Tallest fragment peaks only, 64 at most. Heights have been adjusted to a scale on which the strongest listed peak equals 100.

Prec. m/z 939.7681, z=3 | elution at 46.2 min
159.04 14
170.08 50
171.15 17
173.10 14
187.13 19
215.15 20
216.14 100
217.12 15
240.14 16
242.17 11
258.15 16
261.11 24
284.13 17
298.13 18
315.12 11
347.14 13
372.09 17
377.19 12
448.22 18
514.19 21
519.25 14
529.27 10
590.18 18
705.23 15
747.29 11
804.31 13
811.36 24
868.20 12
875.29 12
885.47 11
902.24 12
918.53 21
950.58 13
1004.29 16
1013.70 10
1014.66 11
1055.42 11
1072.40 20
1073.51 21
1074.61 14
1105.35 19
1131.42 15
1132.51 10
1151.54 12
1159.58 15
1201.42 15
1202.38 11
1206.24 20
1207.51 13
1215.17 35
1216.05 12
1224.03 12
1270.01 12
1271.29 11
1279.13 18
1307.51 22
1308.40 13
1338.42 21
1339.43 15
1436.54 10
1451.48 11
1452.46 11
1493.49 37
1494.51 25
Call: none found

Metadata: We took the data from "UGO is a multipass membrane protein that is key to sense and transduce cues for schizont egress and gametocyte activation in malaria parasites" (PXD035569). The sample was taken from Plasmodium berghei ANKA. Cleavage enzyme: trypsin. Measured on Orbitrap Fusion Lumos. Fragment masses are of low resolution, good to about 0.5 m/z.